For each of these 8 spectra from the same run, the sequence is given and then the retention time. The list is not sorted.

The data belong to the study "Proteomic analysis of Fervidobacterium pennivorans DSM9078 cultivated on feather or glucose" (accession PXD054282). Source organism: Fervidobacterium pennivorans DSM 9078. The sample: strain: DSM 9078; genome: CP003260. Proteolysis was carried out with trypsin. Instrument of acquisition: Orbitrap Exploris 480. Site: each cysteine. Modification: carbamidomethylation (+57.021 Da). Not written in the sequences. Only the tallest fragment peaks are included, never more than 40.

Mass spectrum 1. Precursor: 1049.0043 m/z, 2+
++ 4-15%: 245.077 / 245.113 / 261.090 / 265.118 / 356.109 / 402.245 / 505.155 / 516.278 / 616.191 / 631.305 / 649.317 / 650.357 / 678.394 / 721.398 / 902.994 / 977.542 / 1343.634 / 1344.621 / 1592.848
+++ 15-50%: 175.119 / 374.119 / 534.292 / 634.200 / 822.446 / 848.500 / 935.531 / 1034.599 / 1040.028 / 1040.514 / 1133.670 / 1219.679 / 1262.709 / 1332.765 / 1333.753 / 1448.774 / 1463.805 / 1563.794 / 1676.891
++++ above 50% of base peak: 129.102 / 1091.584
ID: EDEMEMLKNEGLYINIR, 99%
Assignments:
mz,ion
175.12,y1
245.08,b2
356.11,b3-H2O
374.12,b3
402.25,y3
505.16,b4
616.19,b5-H2O
634.20,b5
678.39,y5
848.50,y7
977.54,y8
1091.58,y9
1219.68,y10
1332.77,y11
1463.81,y12
1592.85,y13
RT: 93.0 min

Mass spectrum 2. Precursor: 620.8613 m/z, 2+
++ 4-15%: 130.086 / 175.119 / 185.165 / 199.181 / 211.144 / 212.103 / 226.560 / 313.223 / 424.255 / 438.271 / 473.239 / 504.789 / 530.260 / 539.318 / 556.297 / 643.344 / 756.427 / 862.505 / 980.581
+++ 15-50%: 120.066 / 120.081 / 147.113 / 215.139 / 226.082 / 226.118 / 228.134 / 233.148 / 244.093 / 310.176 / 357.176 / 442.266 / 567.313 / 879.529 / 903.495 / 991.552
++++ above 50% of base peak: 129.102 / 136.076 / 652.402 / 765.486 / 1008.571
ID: KAIEPLLNELT, 99%
Assignments:
mz,ion
120.07,y1
211.14,int(PL)
215.14,y2-H2O
226.08,int(NE-H2O)
228.13,int(LN)
233.15,y2
244.09,int(NE)
313.22,b3
357.18,int(LNE)
424.26,b4-H2O
438.27,int(PLLN)
442.27,b4
504.79,b9²⁺
539.32,b5
567.31,int(PLLNE)
652.40,b6
765.49,b7
862.51,b8-NH3
879.53,b8
980.58,a9
991.55,b9-NH3
1008.57,b9
RT: 73.3 min

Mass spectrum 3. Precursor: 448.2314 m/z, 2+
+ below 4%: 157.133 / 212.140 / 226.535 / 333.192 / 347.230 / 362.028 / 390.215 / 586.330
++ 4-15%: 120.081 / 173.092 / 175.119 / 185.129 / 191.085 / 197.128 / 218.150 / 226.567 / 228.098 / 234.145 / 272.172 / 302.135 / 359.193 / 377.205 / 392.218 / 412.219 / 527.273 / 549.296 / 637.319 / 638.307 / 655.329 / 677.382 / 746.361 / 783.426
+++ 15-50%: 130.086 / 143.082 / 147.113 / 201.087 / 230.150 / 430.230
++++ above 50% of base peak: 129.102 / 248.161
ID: SMKSDISK, 99%
Assignments:
mz,ion
129.10,y1-H2O
130.09,y1-NH3
147.11,y1
191.09,a2
234.15,y2
347.23,y3
677.38,y6
RT: 13.9 min

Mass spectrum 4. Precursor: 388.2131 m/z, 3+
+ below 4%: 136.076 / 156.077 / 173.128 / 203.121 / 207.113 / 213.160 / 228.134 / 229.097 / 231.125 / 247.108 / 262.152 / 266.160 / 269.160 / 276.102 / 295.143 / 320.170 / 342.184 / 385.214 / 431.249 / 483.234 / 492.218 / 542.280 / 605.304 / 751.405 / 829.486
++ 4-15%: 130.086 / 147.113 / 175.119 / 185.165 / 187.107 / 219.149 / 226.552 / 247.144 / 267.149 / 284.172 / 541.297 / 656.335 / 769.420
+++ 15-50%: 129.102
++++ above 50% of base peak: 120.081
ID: FFVLDEKHK, 99%
Assignments:
mz,ion
120.08,imm(F)
129.10,y1-H2O
130.09,y1-NH3
147.11,y1
185.17,int(VL-CO)
213.16,int(VL)
219.15,int(FV-CO)
247.14,int(FV)
262.15,y4-H2O²⁺
266.16,y2-H2O
267.15,a2
284.17,y2
295.14,b2
385.21,y6²⁺
656.34,y5
751.41,y6-H2O
769.42,y6
RT: 33.6 min

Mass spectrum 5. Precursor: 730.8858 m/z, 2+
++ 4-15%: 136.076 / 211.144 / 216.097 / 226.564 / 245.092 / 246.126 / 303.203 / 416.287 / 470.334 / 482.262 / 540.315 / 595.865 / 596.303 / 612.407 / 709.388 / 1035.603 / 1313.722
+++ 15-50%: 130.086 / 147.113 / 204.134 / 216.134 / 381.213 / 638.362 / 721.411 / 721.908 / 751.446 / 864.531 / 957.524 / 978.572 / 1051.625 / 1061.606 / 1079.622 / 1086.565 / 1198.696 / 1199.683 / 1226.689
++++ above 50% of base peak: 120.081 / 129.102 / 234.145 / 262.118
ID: FNIESEEPVLVGK, 99%
Assignments:
mz,ion
120.08,imm(F)
129.10,y1-H2O
130.09,y1-NH3
147.11,y1
204.13,y2
245.09,b2-NH3
262.12,b2
303.20,y3
416.29,y4
612.41,y6
957.52,y9
1086.57,y10
RT: 69.4 min

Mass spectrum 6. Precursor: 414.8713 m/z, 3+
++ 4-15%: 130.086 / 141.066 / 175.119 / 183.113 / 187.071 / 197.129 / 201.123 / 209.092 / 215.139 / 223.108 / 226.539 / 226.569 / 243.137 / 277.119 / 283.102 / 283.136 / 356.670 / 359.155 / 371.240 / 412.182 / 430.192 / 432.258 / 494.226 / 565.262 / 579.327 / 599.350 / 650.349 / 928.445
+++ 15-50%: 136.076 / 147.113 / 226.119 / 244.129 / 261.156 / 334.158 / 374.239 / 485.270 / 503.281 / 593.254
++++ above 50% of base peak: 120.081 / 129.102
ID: ADKDYFELNK, 99%
Assignments:
mz,ion
120.08,imm(F)
129.10,y1-H2O
130.09,y1-NH3
136.08,imm(Y)
147.11,y1
187.07,b2
243.14,y4-H2O²⁺
244.13,y2-NH3
261.16,y2
277.12,int(FE)
359.16,int(DKD)
374.24,y3
412.18,b4-H2O
430.19,b4
485.27,y4-H2O
503.28,y4
565.26,a5
593.25,b5
650.35,y5
928.45,y7
RT: 38.6 min

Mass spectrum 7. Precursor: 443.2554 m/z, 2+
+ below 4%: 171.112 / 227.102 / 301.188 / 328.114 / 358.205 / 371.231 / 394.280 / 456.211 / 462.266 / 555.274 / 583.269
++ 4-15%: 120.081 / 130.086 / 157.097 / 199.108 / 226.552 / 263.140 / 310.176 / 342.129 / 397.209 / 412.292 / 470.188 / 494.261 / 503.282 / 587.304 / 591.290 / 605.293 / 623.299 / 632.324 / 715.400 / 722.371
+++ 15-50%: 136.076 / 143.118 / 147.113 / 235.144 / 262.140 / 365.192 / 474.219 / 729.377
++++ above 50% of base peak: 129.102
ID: GIKIPDDK, 99%
Assignments:
mz,ion
129.10,y1-H2O
130.09,y1-NH3
143.12,a2
147.11,y1
171.11,b2
262.14,y2
328.11,int(PDD)
358.21,y6²⁺
394.28,b4-H2O
412.29,b4
456.21,y4-H2O
474.22,y4
587.30,y5
715.40,y6
722.37,b7-NH3
RT: 24.2 min

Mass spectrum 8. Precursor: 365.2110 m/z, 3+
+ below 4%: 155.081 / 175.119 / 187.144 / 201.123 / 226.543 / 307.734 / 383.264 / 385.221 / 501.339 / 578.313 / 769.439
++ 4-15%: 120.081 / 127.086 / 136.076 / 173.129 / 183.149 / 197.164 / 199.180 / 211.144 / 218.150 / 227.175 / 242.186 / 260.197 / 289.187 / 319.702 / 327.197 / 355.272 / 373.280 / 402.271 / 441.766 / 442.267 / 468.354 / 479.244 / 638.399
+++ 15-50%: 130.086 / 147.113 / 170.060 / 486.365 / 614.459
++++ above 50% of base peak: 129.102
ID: GGPLMHVIAAK, 99%
Assignments:
mz,ion
129.10,y1-H2O
130.09,y1-NH3
147.11,y1
201.12,y2-NH3
218.15,y2
289.19,y3
319.70,y6²⁺
327.20,y9³⁺
385.22,y7²⁺
402.27,y4
441.77,y8²⁺
479.24,int(PLMH)
501.34,y5
578.31,int(PLMHV)
638.40,y6
769.44,y7
RT: 37.5 min